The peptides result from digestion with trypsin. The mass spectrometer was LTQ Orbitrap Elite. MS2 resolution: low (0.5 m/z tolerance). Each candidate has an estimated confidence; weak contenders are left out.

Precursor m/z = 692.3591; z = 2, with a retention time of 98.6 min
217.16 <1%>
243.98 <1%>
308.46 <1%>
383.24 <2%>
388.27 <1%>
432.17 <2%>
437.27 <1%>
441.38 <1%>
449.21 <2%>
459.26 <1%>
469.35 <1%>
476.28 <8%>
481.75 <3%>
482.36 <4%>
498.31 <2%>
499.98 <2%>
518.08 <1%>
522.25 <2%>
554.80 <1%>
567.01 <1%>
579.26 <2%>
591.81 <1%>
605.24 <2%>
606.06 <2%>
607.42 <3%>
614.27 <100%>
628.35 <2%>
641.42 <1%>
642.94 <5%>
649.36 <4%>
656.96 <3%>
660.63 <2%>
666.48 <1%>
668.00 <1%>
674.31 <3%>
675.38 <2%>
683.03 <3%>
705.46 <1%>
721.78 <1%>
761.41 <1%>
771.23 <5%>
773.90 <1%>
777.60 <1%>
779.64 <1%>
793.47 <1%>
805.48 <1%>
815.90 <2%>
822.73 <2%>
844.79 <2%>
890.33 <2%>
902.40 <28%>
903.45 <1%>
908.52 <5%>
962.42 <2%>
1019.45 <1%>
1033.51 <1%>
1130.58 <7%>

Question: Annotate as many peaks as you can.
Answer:
| m/z | ion |
|---|---|
| 476.28 | y4 |
| 482.36 | b5 |
| 605.24 | y5 |
| 614.27 | y11(2+) |
| 642.94 | y12(2+) |
| 902.40 | y8 |
| 903.45 | y8 M+1 |
| 908.52 | b9 |
| 1130.58 | y10 |

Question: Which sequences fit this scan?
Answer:
#1 VGPPMPLSEPGFR (99%)

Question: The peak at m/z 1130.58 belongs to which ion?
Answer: m/z 1130.58, ion y10, the last 10 residues (PMPLSEPGFR), charge 1+.